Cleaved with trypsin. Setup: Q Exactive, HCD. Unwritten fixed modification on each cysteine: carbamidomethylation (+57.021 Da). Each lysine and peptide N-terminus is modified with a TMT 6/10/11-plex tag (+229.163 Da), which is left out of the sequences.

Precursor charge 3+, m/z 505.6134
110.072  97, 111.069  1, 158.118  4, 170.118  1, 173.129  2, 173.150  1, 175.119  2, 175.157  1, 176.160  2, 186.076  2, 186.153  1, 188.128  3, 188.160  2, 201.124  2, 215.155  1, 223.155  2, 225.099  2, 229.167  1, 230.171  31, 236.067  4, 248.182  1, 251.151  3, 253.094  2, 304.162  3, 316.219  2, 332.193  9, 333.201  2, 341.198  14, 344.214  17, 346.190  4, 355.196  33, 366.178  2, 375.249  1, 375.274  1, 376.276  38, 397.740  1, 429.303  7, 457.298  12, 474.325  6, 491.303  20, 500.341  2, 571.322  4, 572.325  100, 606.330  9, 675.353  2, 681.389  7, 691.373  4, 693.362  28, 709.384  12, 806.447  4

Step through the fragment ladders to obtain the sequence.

The precursor sits at m/z 505.6134 with charge 3+, so the neutral mass is 1513.818 Da.

In the y series, reading runs from the C-terminus and begins at water plus a proton (19.018):
y1 376.276: +357.258 = K(+229.16)
y2 491.303: +115.027 = D
y3 606.330: +115.027 = D
y4 693.362: +87.032 = S
y5 806.447: +113.085 = L/I
Subtract the last y ion from the whole peptide (MH+): 708.38 = residues left unassigned

The b series is read from the N-terminus and starts from a proton (1.007):
b1 344.214: +343.207 = N with the terminal +229.16
b2 457.298: +113.084 = L/I
b3 572.325: +115.027 = D
b4 709.384: +137.059 = H

The sequence assigned to this spectrum is NIDHLSDDK, and its computed mass is 1513.814 Da. Caveat: nothing in these steps tells L from I.

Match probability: 0.99
Assigned peaks: {"110.072": "imm. H", "173.129": "internal LS-CO", "201.124": "internal LS", "223.155": "internal HL-CO", "225.099": "internal DH-CO", "230.171": "tag ion", "251.151": "internal HL", "253.094": "internal DH", "316.219": "a1", "344.214": "b1", "346.190": "b4-H2O 2+", "355.196": "b4 2+", "366.178": "internal IDH", "376.276": "y1", "429.303": "a2", "457.298": "b2", "491.303": "y2", "572.325": "b3", "606.330": "y3", "675.353": "y4-H2O", "681.389": "a4", "691.373": "b4-H2O", "693.362": "y4", "709.384": "b4", "806.447": "y5"}